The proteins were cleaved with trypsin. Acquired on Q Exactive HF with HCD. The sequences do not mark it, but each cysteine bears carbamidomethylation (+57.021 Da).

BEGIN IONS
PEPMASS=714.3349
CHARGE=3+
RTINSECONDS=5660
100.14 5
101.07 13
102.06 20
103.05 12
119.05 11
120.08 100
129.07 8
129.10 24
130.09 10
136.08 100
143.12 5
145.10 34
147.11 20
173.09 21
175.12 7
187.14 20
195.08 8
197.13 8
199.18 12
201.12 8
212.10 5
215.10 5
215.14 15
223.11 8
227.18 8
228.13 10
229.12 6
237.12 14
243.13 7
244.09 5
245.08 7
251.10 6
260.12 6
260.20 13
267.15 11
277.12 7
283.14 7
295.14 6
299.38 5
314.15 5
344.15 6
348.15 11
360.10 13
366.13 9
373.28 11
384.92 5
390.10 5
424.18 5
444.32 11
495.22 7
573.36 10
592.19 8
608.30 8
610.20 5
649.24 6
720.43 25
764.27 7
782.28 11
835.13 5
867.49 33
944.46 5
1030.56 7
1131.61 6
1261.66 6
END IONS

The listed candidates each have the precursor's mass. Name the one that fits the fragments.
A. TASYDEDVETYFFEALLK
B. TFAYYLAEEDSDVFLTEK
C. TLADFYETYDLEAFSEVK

The answer is A.

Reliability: 0.99
Ion assignments:
147.11 → y1
260.20 → y2
373.28 → y3
187.14 → y3^2
444.32 → y4
573.36 → y5
720.43 → y6
867.49 → y7
1030.56 → y8
1131.61 → y9
173.09 → b2
260.12 → b3
782.28 → b7
129.10 → y1-18
130.09 → y1-17
649.24 → b6-18
764.27 → b7-18
145.10 → a2
199.18 → internal-LL-28
201.12 → internal-VE-28
215.10 → internal-DV
223.11 → internal-SY-28
227.18 → internal-LL
229.12 → internal-VE
245.08 → internal-DE
251.10 → internal-SY
267.15 → internal-FF-28
277.12 → internal-FE
295.14 → internal-FF
344.15 → internal-EDV
348.15 → internal-FEA
360.10 → internal-DED
366.13 → internal-SYD
424.18 → internal-FFE
495.22 → internal-FFEA
102.06 → immonium E
120.08 → immonium F
136.08 → immonium Y